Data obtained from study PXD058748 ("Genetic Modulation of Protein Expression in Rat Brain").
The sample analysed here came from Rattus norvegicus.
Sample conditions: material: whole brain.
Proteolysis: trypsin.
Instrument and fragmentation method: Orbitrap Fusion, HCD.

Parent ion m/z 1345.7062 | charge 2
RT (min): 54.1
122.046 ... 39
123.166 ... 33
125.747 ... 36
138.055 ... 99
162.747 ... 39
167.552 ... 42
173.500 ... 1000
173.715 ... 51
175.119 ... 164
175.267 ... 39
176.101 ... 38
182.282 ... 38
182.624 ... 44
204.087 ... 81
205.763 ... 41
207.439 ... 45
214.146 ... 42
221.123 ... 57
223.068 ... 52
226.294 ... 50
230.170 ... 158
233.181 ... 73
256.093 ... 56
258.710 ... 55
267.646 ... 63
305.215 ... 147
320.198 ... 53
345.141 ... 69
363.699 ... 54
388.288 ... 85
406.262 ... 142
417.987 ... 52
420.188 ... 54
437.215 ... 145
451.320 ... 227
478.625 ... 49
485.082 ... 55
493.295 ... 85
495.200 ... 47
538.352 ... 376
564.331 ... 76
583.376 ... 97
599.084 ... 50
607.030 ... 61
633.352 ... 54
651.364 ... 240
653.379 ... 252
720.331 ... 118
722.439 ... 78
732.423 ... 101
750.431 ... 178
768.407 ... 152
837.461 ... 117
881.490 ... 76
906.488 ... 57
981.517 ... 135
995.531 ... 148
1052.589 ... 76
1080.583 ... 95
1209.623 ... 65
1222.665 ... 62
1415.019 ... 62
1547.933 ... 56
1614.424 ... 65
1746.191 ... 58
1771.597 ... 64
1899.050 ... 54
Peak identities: 451.32 (y1), 538.35 (y2), 653.38 (y3), 768.41 (y4), 881.49 (y5), 995.53 (y6), 1222.67 (y8), 406.26 (b1), 493.30 (b2), 564.33 (b3), 651.36 (b4), 750.43 (b5), 837.46 (b6), 981.52 (b8), 1080.58 (b9), 1209.62 (b10), 633.35 (b4-H2O), 732.42 (b5-H2O), 906.49 (b7-H2O), 722.44 (a5), 1052.59 (a9), 305.22 (whole tag)
Assignment: (tmtpro)-TSASVSSGVESATNLNLDDSK(tmtpro) [99%]
Modified residues: a TMTpro tag on the N-terminus and a TMTpro tag on K21; Formula: C99[13C]14H190N26[15N]4O44; Theoretical neutral mass: 2689.3903 Da; Explained intensity: 44%; Neutral mass: 2689.398 Da; Residues the ladder does not order: S7-G8, S11-T13, N14-L15